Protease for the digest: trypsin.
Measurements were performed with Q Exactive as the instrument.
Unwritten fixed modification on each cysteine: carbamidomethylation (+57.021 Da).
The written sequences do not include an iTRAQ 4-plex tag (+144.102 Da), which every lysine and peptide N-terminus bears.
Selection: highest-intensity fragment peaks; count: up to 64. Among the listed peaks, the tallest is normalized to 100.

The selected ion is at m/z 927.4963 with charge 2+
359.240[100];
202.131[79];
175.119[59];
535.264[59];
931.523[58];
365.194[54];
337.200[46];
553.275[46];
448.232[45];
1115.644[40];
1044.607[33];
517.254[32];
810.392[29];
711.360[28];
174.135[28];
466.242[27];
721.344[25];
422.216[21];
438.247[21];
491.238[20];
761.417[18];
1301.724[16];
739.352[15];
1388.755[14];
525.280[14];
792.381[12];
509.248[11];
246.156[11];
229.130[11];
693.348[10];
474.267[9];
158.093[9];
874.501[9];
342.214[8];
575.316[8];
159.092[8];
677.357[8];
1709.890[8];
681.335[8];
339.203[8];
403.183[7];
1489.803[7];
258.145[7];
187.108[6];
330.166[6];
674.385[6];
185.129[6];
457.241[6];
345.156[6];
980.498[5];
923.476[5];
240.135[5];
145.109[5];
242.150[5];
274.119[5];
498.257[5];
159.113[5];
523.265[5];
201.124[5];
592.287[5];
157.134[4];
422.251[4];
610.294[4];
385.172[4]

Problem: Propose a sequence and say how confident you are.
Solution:
* GYTSWAIGLSVTDLAR (near certain, 99%)

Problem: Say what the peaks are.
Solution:
y1	175.12
y2	246.16
y3	359.24
y4	474.27
y5	575.32
y6	674.39
y7	761.42
y8	874.50
y9	931.52
y10	1044.61
y11	1115.64
y12	1301.72
y13	1388.76
y14	1489.80
b1	202.13
b2	365.19
b3	466.24
b4	553.28
b5	739.35
b6	810.39
b7	923.48
b8	980.50
y1-NH3	158.09
y2-NH3	229.13
y3-NH3	342.21
y4-NH3	457.24
b3-H2O	448.23
b4-H2O	535.26
b5-H2O	721.34
b6-H2O	792.38
a1	174.14
a2	337.20
a3	438.25
a4	525.28
a5	711.36
AI-CO internal	157.13
SV-CO internal	159.11
AI internal	185.13
SV internal	187.11
LS internal	201.12
GLS-H2O internal	240.14
AIG internal	242.15
GLS internal	258.15
SW internal	274.12
TDL internal	330.17
SWA internal	345.16
SVTD internal	403.18
immonium W	159.09
cleaved tag	145.11

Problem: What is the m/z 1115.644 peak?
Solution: The annotation at m/z 1115.644 is y11, which stands for the last 11 residues (AIGLSVTDLAR), charge 1+.

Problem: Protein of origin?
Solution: L-lactate dehydrogenase C chain (Ldhc, P00342), residues 246 to 261.

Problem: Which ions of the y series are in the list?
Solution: y1, y2, y3, y4, y5, y6, y7, y8, y9, y10, y11, y12, y13 and y14.

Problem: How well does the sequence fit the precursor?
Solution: The deviation from the calculated m/z of 927.4975 is -1.3 ppm.